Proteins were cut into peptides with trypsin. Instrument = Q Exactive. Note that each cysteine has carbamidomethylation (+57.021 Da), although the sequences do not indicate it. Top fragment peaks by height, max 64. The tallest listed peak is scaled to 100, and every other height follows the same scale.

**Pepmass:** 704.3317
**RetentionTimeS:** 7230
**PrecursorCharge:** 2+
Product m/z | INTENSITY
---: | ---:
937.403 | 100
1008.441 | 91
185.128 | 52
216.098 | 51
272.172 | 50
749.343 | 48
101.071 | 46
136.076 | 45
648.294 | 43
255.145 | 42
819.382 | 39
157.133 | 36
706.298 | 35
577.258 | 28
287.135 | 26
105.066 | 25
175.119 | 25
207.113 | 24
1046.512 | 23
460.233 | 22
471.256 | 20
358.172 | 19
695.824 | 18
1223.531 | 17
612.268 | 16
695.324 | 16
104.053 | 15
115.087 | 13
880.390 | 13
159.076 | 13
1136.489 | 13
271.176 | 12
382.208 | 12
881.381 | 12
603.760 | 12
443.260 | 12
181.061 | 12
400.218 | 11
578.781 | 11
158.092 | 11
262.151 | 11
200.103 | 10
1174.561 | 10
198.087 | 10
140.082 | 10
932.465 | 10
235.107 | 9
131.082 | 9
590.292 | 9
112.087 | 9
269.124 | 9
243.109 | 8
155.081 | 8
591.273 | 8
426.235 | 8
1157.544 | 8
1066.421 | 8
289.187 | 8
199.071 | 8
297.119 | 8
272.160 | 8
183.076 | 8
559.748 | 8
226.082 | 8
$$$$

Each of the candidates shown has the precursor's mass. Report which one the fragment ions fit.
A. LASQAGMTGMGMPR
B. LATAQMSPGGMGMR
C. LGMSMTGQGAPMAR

A, sequence LASQAGMTGMGMPR. How many b and y ions does each candidate match? 16 for A, 4 for B and 1 for C.

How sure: 99%
Annotation:
101.07,imm. Q
104.05,imm. M
112.09,imm. R-NH3
131.08,internal AS-CO
157.13,a(2)
158.09,y(1)-NH3
159.08,internal AS
175.12,y(1)
185.13,b(2)
198.09,internal SQ-H2O
200.10,internal QA
216.10,internal SQ
255.15,y(2)-NH3
269.12,internal ASQ-H2O
272.16,b(3)
272.17,y(2)
287.14,internal ASQ
358.17,internal ASQA
382.21,b(4)-H2O
400.22,b(4)
443.26,a(5)
460.23,y(4)
471.26,b(5)
559.75,y(11)-H2O(2+)
591.27,y(5)
603.76,y(12)-NH3(2+)
612.27,y(12)(2+)
648.29,y(6)
695.32,precursor-H2O(2+)
695.82,precursor-H2O(2+) iso1
749.34,y(7)
880.39,y(8)
937.40,y(9)
1008.44,y(10)
1136.49,b(12)
1223.53,y(12)